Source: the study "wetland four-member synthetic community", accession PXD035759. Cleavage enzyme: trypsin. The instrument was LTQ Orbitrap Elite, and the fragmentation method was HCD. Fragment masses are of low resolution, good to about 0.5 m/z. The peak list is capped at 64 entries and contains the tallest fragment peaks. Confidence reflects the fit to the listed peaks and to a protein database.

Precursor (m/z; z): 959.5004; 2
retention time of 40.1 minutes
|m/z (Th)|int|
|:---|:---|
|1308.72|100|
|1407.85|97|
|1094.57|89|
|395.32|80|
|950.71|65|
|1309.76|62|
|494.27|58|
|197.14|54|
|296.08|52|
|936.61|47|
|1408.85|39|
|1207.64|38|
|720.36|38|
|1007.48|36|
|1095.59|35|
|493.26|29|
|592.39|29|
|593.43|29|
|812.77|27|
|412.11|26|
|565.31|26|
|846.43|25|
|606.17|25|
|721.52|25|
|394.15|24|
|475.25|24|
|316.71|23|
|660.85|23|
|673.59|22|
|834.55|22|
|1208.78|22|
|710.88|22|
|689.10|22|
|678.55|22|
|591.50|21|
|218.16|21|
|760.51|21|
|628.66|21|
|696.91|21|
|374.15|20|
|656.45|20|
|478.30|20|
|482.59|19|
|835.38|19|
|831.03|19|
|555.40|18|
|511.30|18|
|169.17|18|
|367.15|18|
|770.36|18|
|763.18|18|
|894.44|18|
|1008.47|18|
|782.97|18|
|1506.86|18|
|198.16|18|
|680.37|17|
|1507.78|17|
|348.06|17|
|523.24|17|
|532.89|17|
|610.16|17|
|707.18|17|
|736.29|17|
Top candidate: QSPVVVTLSATDNMTGVAK
Posterior probability: 0.99
PTMs: none | Molecular formula: C81H140N22O29S | Precursor mass error: -0.8 ppm | Matched intensity: 61% | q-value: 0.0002 | Source protein: Fibronectin type III domain protein (Ccel_0648, B8I7A5) | Residues: 1296-1314 | Protein's organism: Ruminiclostridium cellulolyticum | Observed mass: 1916.986 Da
Ions assigned: 218.16 = y2+, 374.15 = y4+, 475.25 = y5+, 606.17 = y6+, 720.36 = y7+, 936.61 = y9+, 1007.48 = y10+, 1094.57 = y11+, 1207.64 = y12+, 1308.72 = y13+, 1407.85 = y14+, 1506.86 = y15+, 412.11 = b4+, 511.30 = b5+, 610.16 = b6+, 296.08 = b3-NH3+, 394.15 = b4-H2O+, 395.32 = b4-NH3+, 493.26 = b5-H2O+, 494.27 = b5-NH3+, 592.39 = b6-H2O+, 894.44 = b9-NH3+, 950.71 = precursor-H2O++, 1008.47 = y10+ M+1, 1095.59 = y11+ M+1, 1208.78 = y12+ M+1, 1309.76 = y13+ M+1, 1408.85 = y14+ M+1, 1507.78 = y15+ M+1